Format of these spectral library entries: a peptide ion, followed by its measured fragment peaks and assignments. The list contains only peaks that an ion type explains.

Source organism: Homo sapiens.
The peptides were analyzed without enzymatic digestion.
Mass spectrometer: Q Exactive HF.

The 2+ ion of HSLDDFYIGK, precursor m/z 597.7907
84.082	313	immonium K-NH3
86.097	420	immonium L/I
110.072	999	immonium H
120.081	285	immonium F
129.103	657	y1-H2O
130.087	94	y1-NH3
136.076	365	immonium Y
147.113	127	y1
186.124	107	y2-H2O
187.108	55	y2-NH3
204.135	333	y2
225.098	133	b2
317.219	127	y3
480.284	35	y4
541.193	46	internal-DDFY
568.235	51	b5
697.298	50	b6-H2O
715.304	177	b6
850.376	169	a7
860.354	153	b7-H2O
878.368	209	b7
970.485	53	y8
1057.520	129	y9
Estimated probability: 0.99

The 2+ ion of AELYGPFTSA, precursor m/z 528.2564
74.061	72	immonium T
84.045	58	immonium E-H2O
86.097	999	immonium L/I
90.056	238	y1
102.055	66	immonium E
120.081	429	immonium F
136.076	309	immonium Y
155.082	187	internal-GP
159.077	70	y2-H2O
171.077	52	internal-TS-H2O
173.092	449	a2
177.087	621	y2
189.087	187	internal-TS
201.087	907	b2
215.139	49	internal-EL-CO
217.134	90	internal-PF-CO
243.133	54	internal-EL
245.128	54	internal-PF
278.135	81	y3
302.151	84	internal-GPF
314.172	421	b3
328.167	93	internal-PFT-H2O
346.175	63	internal-PFT
403.197	71	internal-GPFT
534.255	70	b5
Estimated probability: 0.99

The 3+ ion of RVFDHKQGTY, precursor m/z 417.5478
101.072	57	immonium Q
110.072	398	immonium H
120.081	123	b2-NH3++
131.082	48	internal-GT-CO
136.076	864	immonium Y
159.077	62	internal-GT
182.081	670	y1
186.088	47	internal-QG
256.177	66	b2
287.135	48	internal-QGT
403.246	93	b3
501.245	94	b4-NH3
518.272	999	b4
596.305	80	y5
637.322	44	b5-H2O
655.329	455	b5
733.364	104	y6
783.423	354	b6
893.475	298	b7-H2O
911.486	299	b7
951.485	62	b8-NH3
968.507	223	b8
1041.558	376	a9
1051.547	360	b9-H2O
1069.554	392	b9
1250.628	351	p
Estimated probability: 0.99

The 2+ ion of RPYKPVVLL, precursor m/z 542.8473
84.081	44	immonium K-NH3
86.097	418	immonium L/I
132.102	87	y1
136.076	119	immonium Y
245.186	160	y2
254.161	32	b2
296.197	60	internal-PVV
417.224	49	b3
545.319	154	b4
713.448	481	a6
741.441	444	b6
812.516	999	a7
840.509	612	b7
925.598	803	a8
953.589	263	b8
Estimated probability: 0.99

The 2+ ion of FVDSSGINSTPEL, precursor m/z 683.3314
120.081	138	immonium F
132.102	79	y1
184.073	17	internal-NS-H2O
199.108	205	internal-TP
202.083	26	internal-NS
203.067	15	internal-DS
219.150	203	a2
227.103	585	internal-PE
243.135	152	y2-H2O
247.145	88	b2
261.145	53	y2
285.120	12	internal-NST-H2O
285.157	15	internal-GIN
303.131	10	internal-NST
340.187	84	y3-H2O
345.177	13	internal-SSGI
347.120	18	internal-DSSG
358.198	999	y3
362.172	38	b3
372.189	14	internal-SGIN
459.247	42	y4
593.258	47	b6
678.347	23	a7
688.333	23	b7-H2O
706.343	48	b7
820.387	20	b8
990.448	35	b10-H2O
1008.468	17	b10
Estimated probability: 0.99